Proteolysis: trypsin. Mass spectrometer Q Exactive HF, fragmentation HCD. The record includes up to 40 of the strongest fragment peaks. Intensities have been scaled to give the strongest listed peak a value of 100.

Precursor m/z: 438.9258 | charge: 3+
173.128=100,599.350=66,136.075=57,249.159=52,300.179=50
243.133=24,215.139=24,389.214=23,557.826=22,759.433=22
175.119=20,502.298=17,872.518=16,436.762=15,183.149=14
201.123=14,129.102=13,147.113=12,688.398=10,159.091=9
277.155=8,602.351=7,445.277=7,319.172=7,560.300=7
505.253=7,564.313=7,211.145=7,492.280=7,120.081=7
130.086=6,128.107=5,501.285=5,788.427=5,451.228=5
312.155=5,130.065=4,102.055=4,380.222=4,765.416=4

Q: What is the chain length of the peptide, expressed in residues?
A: 12 residues long.

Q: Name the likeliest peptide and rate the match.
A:
1. SILEIAKDQGIK | very high, 99%

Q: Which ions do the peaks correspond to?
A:
- a2, 173.128
- y10^2, 557.826
- y7, 759.433
- y8, 872.518
- y8^2, 436.762
- b2, 201.123
- y1-H2O, 129.102
- y1, 147.113
- y6, 688.398
- y4, 445.277
- y5, 560.300
- y9-H2O^2, 492.280
- y1-NH3, 130.086
- y9^2, 501.285
- imm. E, 102.055
- y7^2, 380.222

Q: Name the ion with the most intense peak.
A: The m/z 173.128 peak is a2, meaning the first 2 residues (SI), charge 1+, minus CO.

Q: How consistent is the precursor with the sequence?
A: The calculated m/z comes out at 438.9258, for an error of +0.1 ppm.

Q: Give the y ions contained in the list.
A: y1, y4, y5, y6, y7, y8, y9 and y10.

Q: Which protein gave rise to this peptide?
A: Branched-chain-amino-acid aminotransferase (SAMN05192545_2311, A0ABY0UM87, Maribacter dokdonensis), residues 263 to 274; the same sequence is also encoded elsewhere (other genes: 1).